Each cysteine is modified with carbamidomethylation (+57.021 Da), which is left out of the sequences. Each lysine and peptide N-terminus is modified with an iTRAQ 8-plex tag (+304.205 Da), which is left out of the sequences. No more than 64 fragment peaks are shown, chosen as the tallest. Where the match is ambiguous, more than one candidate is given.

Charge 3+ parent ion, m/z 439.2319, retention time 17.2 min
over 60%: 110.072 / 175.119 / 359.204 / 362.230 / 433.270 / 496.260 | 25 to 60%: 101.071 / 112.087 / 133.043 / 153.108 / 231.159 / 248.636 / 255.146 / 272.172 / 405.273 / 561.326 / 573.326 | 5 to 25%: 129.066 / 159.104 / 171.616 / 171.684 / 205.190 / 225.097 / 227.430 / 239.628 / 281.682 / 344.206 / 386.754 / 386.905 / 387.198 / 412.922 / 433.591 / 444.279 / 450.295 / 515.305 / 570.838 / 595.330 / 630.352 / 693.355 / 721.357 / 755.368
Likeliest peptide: GAQCVHSPR (prob. 0.99)
Calculated monoisotopic mass: 1314.6770 Da | Intensity explained: 66% | Backbone bonds with an ion: 8 of 8 | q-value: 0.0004 | Measured neutral mass: 1314.674 Da
Annotated peaks: {"y1+": 175.119, "y2+": 272.172, "y3+": 359.204, "y4+": 496.260, "y4++": 248.636, "y5+": 595.330, "y6+": 755.368, "b1+": 362.230, "b2+": 433.270, "b3+": 561.326, "b4+": 721.357, "y2-NH3+": 255.146, "y4-H2O++": 239.628, "a2+": 405.273, "internal-HS": 225.097, "imm(Q)": 101.071, "imm(H)": 110.072, "imm(R-NH3)": 112.087, "imm(C(cam))": 133.043}

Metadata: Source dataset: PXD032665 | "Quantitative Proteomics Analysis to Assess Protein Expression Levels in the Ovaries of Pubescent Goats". The sample comes from Capra hircus. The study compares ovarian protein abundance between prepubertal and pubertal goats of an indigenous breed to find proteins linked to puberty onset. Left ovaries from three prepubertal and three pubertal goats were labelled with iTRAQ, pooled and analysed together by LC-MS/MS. Conditions of this sample: strain: Anhui white goat; material: ovary; itraq mix: prepubertal and pubertal ovaries. Enzyme used for proteolysis: trypsin. Recorded on Q Exactive HF.